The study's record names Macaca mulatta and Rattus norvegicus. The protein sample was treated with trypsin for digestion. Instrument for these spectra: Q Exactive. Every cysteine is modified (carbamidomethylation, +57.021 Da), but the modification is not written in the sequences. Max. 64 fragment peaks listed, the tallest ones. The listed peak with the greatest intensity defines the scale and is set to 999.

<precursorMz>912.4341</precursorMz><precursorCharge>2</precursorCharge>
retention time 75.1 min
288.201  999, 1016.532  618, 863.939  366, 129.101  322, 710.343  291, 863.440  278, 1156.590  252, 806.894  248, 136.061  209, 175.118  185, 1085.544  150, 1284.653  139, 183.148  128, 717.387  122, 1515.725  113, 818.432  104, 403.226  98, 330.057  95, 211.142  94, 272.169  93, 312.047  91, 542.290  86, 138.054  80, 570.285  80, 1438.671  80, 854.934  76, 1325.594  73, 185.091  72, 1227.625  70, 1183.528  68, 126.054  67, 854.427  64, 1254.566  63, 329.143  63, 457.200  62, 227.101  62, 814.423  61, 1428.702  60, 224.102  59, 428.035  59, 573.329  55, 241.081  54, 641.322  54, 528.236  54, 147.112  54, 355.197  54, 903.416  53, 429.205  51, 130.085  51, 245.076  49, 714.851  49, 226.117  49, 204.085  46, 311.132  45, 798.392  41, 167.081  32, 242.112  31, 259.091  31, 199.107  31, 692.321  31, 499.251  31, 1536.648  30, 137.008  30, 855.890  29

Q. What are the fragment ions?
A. 175.118 is y1; 288.201 is y2; 403.226 is y3; 573.329 is y5; 717.387 is y7; 818.432 is y8; 1016.532 is y10; 1183.528 is y11; 1254.566 is y12; 1325.594 is y13; 855.890 is y18++; 211.142 is b2; 355.197 is b4; 499.251 is b6; 570.285 is b7; 641.322 is b8; 1536.648 is b17; 1085.544 is y11-H3PO4; 1156.590 is y12-H3PO4; 1227.625 is y13-H3PO4; 1284.653 is y14-H3PO4; 1428.702 is y16-H3PO4; 714.851 is y16-H3PO4++; 1515.725 is y17-H3PO4; 806.894 is y18-H3PO4++; 710.343 is b9-H3PO4; 1438.671 is b17-H3PO4; 183.148 is a2; 542.290 is a7; 863.440 is p-H3PO4++; 903.416 is p-H2O++; 167.081 is int. PS-H2O; 185.091 is int. PS; 199.107 is int. PT; 224.102 is int. PSG-H2O; 242.112 is int. PSG; 329.143 is int. PSGS; 457.200 is int. PSGSGA; 863.939 is p-H3PO4++ M+1

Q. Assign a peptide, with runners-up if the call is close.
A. LPSGSGAAS[+79.9663]PTTGSAVDIR
Probability: 99%

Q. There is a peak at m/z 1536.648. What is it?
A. At m/z 1536.648: b17, corresponding to the first 17 residues (LPSGSGAASPTTGSAVD), charge 1+.

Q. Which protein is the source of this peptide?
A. AHNAK nucleoprotein (Ahnak, A0ABK0LFP9, Rattus norvegicus), residues 244 to 262.

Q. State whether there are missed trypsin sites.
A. Zero missed sites.